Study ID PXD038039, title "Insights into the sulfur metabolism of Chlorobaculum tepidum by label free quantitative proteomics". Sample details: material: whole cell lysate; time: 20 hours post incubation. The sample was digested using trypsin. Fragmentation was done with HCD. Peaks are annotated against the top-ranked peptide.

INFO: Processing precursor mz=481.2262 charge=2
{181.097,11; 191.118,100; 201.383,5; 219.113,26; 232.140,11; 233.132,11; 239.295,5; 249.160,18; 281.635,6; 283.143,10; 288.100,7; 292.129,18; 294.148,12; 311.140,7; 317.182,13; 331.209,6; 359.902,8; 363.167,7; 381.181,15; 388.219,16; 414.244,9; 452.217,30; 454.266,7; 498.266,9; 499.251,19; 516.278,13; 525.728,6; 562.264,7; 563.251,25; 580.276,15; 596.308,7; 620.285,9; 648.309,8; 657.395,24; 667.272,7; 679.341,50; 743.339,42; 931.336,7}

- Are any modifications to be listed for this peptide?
  Reportable modification: yes; oxidation on M7.

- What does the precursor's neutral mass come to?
  Result 960.438 Da; calc: (m/z − 1.00728) × 2.

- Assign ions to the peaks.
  {"294.148": "y(2)+ +M[+15.9949]K", "381.181": "y(3)+ +S", "452.217": "y(4)+ +A", "580.276": "y(5)+ +Q", "743.339": "y(6)+ +Y", "219.113": "b(2)+ +AF", "317.182": "y(3)-CH4SO+", "363.167": "y(3)-H2O+", "388.219": "y(4)-CH4SO+", "516.278": "y(5)-CH4SO+", "562.264": "y(5)-H2O+", "281.635": "y(5)-H2O++", "679.341": "y(6)-CH4SO+", "191.118": "a(2)+", "283.143": "FY-CO internal", "292.129": "YQ internal", "311.140": "FY internal"}

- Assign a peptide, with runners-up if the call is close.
  * AFYQASM[+15.9949]K (confidence 99%)

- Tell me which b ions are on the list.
  b2.

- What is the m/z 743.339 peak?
  m/z 743.339 represents y(6)+, namely the last 6 residues (YQASMK), charge 1+.

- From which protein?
  Elongation factor P (efp, Q8KG11), residues 35 to 42.

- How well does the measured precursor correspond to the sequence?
  The theoretical value, m/z 481.2260, yields a relative error of +0.4 ppm.